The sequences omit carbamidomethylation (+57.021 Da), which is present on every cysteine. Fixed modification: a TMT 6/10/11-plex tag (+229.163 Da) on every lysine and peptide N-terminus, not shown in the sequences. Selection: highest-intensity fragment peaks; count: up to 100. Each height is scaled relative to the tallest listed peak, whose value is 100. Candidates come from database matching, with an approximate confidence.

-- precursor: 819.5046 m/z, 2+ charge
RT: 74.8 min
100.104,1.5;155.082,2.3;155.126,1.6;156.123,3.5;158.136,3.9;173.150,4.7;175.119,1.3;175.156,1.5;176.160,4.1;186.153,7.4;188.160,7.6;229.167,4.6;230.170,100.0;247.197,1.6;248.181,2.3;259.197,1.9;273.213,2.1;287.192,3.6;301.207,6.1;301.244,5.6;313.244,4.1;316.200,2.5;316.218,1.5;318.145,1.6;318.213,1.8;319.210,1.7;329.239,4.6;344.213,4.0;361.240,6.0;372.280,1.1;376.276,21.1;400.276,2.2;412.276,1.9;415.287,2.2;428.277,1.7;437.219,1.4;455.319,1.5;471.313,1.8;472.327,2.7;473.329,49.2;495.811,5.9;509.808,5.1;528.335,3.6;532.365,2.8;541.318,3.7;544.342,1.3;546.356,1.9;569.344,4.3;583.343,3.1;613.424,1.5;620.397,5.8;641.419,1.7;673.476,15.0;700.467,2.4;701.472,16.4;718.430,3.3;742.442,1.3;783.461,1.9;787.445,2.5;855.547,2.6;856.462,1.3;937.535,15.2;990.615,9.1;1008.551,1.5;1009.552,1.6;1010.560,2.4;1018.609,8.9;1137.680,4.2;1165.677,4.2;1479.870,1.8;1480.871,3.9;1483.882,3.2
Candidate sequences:
1. GGKPGYFPK	near certain, 99%
Modified residues: only the fixed ones
Formula: C70[13C]12H127N14[15N]3O17
Monoisotopic mass: 1636.9909 Da
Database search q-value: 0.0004
Identified fragments: y1 at 376.276, y2 at 473.329, y3 at 620.397, y4 at 783.461, y6 at 937.535, b1 at 287.192, b2 at 344.213, b3 at 701.472, b5 at 855.547, b5++ at 428.277, b6 at 1018.609, b6++ at 509.808, b7 at 1165.677, b7++ at 583.343, y2-H2O at 455.319, a1 at 259.197, a2 at 316.218, a3 at 673.476, a6 at 990.615, a7 at 1137.680, internal PGY at 318.145, intact tag at 230.170

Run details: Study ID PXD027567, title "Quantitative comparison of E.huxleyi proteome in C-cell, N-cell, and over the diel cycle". Sample organism: Emiliania huxleyi. The protein sample was treated with trypsin for digestion. The peptide ions were fragmented by HCD; the mass spectrometer was Q Exactive HF.